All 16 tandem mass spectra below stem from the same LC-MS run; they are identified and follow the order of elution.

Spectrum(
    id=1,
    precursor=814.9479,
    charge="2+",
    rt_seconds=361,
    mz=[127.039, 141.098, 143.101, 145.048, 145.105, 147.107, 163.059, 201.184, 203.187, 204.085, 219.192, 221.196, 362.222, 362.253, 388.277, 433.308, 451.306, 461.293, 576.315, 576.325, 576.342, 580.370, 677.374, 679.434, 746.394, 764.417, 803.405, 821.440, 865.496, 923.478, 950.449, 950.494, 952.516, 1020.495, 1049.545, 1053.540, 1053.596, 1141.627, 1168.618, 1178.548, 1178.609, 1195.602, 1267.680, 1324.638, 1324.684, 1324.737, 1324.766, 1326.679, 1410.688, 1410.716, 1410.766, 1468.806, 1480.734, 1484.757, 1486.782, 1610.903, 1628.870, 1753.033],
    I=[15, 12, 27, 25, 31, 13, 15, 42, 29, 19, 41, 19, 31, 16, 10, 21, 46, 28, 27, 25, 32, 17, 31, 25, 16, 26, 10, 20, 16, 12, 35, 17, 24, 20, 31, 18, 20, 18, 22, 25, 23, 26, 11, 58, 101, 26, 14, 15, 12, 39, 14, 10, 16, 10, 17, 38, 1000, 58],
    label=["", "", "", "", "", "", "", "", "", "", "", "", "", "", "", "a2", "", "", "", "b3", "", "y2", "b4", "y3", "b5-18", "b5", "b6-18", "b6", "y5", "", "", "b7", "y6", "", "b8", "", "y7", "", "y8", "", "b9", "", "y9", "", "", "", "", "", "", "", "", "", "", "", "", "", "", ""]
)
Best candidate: (+304.21)-GVDTSGEVEK(+304.21)
Chance of being right: 90%
Bonds covered: 9 of 9
Source protein: Tyrosinase copper-binding domain-containing protein (Ahy_B03g063277, A0A444ZWV1)

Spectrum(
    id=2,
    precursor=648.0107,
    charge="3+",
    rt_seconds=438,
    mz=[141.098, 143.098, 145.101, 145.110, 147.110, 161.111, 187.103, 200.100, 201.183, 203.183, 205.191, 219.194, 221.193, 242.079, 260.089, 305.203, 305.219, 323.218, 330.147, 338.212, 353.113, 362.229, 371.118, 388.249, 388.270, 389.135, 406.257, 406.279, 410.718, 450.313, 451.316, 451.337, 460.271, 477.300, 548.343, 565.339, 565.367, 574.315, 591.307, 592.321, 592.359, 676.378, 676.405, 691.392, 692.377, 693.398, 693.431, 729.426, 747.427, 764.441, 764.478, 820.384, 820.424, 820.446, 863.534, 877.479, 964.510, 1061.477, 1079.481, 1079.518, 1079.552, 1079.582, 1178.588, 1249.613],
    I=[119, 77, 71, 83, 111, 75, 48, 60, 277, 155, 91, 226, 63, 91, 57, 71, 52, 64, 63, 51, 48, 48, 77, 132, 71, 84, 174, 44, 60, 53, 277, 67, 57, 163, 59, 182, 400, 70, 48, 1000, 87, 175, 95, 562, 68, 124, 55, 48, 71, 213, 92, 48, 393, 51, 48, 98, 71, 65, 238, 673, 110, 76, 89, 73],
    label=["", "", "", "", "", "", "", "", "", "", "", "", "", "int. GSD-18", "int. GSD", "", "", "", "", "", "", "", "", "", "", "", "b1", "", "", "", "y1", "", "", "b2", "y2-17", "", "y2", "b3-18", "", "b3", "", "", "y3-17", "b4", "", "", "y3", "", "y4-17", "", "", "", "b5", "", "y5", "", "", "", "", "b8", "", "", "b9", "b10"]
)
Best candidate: (+304.21)-TADVEGSDVAQNK(+304.21)
Chance of being right: 99%
Bonds covered: 10 of 12

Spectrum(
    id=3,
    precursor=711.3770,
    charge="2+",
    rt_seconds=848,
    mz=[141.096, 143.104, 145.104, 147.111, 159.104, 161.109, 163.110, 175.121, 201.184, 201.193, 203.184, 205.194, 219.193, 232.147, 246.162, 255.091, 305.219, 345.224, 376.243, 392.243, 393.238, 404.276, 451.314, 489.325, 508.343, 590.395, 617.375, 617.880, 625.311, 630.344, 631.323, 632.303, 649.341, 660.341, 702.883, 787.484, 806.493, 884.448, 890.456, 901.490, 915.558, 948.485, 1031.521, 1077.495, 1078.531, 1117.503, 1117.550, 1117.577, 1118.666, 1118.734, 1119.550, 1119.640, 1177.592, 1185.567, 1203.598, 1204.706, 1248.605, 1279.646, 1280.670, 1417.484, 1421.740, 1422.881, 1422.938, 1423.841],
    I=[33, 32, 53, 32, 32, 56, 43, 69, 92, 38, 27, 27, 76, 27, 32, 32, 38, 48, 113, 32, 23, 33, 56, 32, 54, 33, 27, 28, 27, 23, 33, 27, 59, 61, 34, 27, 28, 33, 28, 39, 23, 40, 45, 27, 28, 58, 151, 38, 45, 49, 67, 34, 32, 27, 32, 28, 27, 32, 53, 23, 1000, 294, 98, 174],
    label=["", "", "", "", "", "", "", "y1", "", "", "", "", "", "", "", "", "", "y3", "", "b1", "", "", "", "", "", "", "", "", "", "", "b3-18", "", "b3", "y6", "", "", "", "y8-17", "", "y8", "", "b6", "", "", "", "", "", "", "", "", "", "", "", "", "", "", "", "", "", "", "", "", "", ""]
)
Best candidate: (+304.21)-SEQLGEELGR
Chance of being right: 90%
Bonds covered: 7 of 9
Source protein: Ornithine aminotransferase (Ahy_A03g010236, A0A445DM37)

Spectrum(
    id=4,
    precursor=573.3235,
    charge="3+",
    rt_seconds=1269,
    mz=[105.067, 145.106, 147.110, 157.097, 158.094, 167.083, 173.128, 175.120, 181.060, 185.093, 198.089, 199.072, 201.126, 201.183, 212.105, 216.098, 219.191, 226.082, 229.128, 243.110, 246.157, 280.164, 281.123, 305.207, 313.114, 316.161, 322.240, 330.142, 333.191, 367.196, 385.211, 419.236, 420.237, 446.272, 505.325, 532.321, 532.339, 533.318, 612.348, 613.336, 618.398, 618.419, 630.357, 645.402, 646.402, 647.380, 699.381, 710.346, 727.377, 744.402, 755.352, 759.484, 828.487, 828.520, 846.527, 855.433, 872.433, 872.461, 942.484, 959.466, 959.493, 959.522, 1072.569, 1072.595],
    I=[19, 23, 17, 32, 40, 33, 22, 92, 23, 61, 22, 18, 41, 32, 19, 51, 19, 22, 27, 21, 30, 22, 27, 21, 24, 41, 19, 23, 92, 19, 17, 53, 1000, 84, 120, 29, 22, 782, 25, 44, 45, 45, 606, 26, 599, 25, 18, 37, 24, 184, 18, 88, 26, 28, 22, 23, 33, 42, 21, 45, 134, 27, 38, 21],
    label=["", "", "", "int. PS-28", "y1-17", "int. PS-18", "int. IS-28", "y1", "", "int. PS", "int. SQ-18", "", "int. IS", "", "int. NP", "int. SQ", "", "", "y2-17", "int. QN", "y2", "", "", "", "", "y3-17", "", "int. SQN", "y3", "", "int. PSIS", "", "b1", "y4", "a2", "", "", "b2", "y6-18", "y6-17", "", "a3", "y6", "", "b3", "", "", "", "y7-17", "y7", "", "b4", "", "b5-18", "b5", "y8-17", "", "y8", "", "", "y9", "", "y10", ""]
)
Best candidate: (+304.21)-DIIISQNPSISAR
Chance of being right: 99%
Bonds covered: 11 of 12

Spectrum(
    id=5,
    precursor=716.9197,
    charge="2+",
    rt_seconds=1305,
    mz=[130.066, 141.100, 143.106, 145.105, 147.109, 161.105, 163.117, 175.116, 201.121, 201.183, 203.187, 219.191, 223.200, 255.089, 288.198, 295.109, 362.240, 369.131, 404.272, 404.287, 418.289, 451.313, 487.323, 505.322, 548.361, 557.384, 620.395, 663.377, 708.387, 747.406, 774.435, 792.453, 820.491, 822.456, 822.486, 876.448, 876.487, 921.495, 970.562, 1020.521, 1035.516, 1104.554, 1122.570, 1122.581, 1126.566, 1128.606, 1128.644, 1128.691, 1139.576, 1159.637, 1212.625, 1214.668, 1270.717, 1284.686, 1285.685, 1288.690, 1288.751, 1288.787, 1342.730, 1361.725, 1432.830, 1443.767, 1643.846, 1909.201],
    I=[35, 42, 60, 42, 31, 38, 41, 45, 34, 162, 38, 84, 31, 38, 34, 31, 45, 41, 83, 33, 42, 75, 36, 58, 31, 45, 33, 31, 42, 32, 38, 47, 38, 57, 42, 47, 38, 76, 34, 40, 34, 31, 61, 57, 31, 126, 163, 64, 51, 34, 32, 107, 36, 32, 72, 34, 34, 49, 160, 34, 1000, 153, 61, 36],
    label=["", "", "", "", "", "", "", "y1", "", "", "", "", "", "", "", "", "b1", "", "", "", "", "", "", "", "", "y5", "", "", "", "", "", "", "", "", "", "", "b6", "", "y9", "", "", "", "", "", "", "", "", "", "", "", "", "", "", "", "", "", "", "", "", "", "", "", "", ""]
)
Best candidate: (+304.21)-GTGNLELVAVR
Chance of being right: 90%
Bonds covered: 4 of 10

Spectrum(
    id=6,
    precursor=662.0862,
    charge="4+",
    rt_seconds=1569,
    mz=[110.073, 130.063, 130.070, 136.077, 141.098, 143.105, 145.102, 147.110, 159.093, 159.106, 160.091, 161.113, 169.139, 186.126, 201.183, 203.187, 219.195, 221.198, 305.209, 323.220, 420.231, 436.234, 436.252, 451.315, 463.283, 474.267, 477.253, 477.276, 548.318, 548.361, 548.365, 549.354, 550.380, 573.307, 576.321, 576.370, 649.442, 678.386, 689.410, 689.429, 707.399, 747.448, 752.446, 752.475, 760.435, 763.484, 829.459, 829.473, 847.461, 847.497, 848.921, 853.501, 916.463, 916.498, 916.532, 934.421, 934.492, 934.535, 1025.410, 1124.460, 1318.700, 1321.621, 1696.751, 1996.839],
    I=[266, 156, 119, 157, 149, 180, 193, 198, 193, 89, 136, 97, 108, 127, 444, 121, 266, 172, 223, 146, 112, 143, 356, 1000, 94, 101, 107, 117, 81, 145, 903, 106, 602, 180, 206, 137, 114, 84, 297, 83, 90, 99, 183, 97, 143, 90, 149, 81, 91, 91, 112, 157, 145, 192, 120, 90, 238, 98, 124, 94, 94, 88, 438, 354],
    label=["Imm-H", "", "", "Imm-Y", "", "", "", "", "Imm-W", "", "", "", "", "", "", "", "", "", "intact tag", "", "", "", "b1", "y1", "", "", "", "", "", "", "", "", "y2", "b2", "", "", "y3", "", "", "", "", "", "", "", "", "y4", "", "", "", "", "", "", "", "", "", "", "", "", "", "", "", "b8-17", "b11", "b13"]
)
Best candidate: (+304.21)-MHVTMDRYENDWNVVK(+304.21)
Chance of being right: 90%
Bonds covered: 7 of 15

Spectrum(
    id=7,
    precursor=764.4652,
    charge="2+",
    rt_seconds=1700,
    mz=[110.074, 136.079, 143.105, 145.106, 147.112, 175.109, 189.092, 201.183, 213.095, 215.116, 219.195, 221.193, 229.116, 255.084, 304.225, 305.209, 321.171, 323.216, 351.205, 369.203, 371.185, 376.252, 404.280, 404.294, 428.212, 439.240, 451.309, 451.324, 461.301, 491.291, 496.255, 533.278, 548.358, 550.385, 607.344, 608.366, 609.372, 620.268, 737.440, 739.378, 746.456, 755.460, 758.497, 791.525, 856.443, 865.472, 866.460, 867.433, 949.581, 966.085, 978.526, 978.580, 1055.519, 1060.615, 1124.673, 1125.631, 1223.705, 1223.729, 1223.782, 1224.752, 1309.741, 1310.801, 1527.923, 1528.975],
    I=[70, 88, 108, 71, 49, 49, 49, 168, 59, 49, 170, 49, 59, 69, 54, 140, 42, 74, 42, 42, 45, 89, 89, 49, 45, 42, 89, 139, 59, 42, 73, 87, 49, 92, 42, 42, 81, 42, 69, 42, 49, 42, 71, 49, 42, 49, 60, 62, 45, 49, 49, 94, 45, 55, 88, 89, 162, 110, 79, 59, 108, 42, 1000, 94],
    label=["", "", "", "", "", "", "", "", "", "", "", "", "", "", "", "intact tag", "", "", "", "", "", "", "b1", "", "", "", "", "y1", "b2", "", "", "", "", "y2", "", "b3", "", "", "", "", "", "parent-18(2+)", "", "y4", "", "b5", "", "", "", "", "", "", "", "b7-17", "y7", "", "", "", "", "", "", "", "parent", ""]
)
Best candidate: (+304.21)-VGFEQLVK(+304.21)
Chance of being right: 90%
Bonds covered: 7 of 7

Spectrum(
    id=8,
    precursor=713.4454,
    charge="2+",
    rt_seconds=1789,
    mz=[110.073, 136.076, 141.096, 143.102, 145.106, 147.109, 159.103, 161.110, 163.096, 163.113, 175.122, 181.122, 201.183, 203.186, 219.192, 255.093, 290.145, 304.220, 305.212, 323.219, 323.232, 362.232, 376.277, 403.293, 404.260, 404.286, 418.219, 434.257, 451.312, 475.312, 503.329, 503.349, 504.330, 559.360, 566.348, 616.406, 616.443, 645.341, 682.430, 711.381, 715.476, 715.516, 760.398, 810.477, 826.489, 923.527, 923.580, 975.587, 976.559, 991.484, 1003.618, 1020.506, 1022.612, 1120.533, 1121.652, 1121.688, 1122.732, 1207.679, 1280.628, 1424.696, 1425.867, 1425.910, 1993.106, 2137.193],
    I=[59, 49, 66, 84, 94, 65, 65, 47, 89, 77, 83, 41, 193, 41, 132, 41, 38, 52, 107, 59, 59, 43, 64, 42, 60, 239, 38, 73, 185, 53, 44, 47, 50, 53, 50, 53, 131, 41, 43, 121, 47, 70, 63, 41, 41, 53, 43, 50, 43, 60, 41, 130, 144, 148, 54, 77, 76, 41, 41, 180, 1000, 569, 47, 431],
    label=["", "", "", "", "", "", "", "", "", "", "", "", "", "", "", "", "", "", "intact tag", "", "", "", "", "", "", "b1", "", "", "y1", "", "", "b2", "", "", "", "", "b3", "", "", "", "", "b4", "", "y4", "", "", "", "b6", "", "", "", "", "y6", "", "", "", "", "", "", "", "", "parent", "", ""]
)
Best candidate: (+304.21)-VVLVMEK(+304.21)
Chance of being right: 85%
Bonds covered: 5 of 6

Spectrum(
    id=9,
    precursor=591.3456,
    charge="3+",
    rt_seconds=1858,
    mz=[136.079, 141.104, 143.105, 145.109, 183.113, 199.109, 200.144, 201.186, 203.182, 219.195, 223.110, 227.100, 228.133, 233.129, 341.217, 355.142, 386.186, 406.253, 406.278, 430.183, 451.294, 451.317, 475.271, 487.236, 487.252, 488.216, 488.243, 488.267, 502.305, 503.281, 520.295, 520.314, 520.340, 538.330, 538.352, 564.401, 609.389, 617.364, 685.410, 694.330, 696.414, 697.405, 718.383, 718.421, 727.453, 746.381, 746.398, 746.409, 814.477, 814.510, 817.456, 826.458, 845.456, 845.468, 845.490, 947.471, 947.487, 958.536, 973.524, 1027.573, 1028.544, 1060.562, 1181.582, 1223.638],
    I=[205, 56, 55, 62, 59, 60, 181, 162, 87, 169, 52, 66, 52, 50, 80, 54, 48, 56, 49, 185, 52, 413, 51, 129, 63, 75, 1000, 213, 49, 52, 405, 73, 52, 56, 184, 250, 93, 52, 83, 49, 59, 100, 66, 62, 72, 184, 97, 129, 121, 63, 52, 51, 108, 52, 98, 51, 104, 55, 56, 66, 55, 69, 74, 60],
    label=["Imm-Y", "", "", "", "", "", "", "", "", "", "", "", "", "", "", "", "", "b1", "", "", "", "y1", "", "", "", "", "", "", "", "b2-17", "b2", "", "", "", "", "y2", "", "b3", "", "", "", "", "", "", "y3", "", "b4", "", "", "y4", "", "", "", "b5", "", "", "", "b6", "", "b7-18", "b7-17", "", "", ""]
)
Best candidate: (+304.21)-TNPEVLSYLK(+304.21)
Chance of being right: 99%
Bonds covered: 9 of 9

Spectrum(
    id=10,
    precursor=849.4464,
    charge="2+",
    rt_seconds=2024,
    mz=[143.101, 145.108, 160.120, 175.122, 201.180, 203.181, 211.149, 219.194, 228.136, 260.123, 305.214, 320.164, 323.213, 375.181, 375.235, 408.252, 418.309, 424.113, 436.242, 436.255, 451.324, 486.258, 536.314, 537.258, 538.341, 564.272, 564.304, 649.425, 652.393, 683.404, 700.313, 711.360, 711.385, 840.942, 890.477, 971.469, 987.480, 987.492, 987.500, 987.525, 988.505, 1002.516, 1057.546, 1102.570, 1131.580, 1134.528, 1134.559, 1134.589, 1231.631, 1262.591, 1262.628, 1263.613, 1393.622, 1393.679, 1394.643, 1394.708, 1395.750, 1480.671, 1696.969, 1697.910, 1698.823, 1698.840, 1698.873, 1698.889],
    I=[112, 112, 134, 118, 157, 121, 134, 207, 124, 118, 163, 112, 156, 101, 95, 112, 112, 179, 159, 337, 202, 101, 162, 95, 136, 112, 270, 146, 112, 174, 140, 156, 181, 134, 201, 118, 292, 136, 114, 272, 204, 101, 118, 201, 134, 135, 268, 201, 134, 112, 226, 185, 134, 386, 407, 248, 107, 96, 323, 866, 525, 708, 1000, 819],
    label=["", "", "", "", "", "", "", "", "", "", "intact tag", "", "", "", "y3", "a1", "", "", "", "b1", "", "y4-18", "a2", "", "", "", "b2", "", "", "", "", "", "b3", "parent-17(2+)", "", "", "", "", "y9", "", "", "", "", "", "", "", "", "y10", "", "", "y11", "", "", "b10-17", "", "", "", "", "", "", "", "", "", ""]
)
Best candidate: (+304.21)-MQFPGISEESLR
Chance of being right: 90%
Bonds covered: 4 of 11

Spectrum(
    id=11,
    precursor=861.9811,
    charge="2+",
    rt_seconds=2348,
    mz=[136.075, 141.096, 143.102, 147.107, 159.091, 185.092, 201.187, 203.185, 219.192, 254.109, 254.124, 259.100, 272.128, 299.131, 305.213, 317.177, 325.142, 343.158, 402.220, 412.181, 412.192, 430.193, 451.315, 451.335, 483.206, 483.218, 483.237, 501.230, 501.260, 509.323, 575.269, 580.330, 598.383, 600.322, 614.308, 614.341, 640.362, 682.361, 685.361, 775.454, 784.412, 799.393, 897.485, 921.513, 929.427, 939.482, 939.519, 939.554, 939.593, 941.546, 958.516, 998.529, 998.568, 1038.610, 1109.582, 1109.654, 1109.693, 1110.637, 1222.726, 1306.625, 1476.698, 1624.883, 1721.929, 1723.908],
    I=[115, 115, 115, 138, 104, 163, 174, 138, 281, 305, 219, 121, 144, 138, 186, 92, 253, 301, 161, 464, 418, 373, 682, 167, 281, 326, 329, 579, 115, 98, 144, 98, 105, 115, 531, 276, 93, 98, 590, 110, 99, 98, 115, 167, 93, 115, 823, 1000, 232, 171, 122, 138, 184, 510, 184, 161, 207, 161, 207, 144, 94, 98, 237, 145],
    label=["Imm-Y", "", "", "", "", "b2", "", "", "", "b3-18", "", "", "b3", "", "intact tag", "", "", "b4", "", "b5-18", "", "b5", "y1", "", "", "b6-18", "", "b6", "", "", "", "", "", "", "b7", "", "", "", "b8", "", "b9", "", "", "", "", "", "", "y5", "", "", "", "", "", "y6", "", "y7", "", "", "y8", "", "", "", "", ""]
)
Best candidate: (+42.01)-AASASAIAVPYLDK(+304.21)
Chance of being right: 99%
Bonds covered: 9 of 13
Source protein: phosphoglucomutase (alpha-D-glucose-1,6-bisphosphate-dependent) (DS421_19g665750, A0A6B9VCP0)

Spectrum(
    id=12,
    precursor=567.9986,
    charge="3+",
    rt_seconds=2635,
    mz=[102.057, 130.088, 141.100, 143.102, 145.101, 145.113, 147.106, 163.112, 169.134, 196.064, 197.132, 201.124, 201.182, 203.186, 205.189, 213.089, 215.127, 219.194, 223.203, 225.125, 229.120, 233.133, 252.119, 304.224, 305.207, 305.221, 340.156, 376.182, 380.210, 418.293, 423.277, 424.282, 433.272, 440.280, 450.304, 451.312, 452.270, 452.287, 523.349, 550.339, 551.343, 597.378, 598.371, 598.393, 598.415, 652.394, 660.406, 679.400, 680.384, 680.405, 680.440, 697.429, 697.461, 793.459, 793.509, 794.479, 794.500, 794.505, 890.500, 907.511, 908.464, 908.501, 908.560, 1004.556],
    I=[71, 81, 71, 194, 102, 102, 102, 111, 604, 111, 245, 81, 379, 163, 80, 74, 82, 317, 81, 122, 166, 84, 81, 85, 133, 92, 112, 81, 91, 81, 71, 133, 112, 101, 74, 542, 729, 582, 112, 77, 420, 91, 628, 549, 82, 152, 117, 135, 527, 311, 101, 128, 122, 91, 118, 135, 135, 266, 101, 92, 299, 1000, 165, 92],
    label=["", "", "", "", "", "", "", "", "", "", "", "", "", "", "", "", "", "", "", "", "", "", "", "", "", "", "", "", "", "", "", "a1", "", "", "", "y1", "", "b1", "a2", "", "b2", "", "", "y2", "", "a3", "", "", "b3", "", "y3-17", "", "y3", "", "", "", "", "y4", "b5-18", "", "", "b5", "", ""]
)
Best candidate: (+304.21)-FVELDPVFK(+304.21)
Chance of being right: 99%
Bonds covered: 7 of 8

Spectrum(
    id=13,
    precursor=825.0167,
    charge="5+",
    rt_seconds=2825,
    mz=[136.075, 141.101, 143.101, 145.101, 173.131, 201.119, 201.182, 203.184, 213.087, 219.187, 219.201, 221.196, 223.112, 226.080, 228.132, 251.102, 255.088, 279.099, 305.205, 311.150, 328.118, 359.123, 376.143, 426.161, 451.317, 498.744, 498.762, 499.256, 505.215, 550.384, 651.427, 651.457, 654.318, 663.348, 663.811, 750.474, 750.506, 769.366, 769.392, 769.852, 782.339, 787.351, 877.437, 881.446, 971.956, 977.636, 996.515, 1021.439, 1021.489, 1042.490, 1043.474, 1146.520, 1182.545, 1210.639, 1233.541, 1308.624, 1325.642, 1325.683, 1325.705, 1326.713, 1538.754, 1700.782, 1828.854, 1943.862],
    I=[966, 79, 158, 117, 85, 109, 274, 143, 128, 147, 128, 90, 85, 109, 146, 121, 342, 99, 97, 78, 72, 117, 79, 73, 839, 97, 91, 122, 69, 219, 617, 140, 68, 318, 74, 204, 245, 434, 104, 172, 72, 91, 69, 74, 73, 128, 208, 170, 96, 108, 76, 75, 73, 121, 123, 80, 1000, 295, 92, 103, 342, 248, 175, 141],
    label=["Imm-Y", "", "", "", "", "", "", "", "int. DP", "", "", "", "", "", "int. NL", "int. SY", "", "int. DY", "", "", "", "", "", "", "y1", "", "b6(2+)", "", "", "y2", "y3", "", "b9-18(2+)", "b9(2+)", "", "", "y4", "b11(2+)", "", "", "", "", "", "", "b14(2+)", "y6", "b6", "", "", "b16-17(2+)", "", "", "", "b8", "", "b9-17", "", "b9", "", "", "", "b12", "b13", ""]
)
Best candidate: (+304.21)-SFGREDITDPDYQNASYVFYDENLNLVTVK(+304.21)
Chance of being right: 90%
Bonds covered: 12 of 29

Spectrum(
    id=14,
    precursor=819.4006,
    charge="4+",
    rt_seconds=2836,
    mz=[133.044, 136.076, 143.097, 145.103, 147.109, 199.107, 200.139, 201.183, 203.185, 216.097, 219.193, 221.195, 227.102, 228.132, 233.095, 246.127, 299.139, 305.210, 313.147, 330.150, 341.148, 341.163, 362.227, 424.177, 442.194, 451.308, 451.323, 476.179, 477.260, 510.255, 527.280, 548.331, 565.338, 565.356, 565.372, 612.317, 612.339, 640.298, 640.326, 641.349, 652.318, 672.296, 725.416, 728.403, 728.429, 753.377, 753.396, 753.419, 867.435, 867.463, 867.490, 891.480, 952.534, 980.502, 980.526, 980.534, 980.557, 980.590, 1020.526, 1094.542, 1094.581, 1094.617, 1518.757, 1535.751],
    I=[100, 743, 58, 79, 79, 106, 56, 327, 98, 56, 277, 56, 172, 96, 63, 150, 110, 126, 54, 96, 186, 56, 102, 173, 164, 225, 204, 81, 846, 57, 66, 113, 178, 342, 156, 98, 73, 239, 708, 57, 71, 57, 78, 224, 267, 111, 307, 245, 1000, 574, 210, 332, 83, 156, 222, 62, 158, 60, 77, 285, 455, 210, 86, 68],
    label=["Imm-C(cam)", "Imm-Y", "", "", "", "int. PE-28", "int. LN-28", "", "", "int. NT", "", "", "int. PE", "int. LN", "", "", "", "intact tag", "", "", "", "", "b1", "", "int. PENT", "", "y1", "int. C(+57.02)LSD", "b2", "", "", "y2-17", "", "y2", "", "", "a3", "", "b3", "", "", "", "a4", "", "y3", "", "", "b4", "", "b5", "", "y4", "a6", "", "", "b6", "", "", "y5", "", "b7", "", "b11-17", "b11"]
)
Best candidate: (+304.21)-GDYLNINPENTLC(+57.02)LSDMEYYNK(+304.21)
Chance of being right: 99%
Bonds covered: 13 of 21

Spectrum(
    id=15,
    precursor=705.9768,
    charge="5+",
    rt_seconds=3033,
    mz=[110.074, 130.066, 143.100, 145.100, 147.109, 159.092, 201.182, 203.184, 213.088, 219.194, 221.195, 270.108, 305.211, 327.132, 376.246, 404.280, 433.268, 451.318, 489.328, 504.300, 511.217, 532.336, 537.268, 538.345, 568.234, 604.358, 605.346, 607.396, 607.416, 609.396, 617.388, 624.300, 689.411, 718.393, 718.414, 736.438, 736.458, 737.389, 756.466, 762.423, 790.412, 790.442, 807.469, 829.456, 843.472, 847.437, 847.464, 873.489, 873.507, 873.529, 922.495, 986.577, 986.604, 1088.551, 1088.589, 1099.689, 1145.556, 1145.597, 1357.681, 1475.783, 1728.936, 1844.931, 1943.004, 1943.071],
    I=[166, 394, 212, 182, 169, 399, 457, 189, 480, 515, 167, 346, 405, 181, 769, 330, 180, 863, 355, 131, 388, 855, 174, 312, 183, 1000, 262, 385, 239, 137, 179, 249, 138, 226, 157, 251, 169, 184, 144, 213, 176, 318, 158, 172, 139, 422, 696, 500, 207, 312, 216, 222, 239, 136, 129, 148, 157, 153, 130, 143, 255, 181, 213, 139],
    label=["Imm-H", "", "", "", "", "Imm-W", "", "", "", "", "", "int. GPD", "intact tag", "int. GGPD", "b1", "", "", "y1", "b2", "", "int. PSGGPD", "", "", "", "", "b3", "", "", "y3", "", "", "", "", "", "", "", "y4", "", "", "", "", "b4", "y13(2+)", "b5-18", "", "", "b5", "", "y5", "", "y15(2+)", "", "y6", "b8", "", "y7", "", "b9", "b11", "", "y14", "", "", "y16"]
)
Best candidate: (+304.21)-ALDWGPSGGPDLIVDDGGDATLLIHEGVK(+304.21)
Chance of being right: 99%
Bonds covered: 18 of 28
Source protein: Adenosylhomocysteinase (Ahy_B03g061767, A0A444ZRU7)

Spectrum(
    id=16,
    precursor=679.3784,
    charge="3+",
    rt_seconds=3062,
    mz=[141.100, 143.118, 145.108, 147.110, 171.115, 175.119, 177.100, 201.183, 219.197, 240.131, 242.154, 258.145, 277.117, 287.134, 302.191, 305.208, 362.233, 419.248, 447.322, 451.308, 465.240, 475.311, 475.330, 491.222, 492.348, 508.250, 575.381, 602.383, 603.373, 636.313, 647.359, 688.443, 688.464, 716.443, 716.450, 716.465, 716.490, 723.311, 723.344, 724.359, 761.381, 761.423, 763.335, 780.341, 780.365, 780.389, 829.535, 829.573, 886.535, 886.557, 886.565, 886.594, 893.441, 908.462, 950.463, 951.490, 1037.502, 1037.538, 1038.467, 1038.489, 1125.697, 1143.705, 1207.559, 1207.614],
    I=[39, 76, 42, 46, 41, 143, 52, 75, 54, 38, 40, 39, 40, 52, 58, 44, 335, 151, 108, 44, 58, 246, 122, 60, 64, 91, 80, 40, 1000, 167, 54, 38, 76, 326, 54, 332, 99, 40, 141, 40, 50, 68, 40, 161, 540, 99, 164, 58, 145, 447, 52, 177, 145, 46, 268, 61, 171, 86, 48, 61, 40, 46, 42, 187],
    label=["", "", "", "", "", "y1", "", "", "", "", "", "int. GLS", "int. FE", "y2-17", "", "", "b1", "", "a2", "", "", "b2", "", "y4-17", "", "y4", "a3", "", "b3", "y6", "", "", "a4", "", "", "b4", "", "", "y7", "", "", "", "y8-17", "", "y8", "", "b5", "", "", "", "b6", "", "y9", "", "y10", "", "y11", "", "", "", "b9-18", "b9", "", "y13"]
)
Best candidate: (+304.21)-GLQILGLSGLGSGAGFER
Chance of being right: 99%
Bonds covered: 14 of 17
Source protein: AB hydrolase-1 domain-containing protein (Ahy_B04g072242, A0A444ZMU5)

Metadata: Source organism: Arachis hypogaea. Sample details: run type: fraction series; material: shell; extract: high-pH reversed-phase peptide fraction; itraq channels: mixed treatment conditions. Proteins were proteolysed with trypsin. Mass spectrometer: TripleTOF 5600.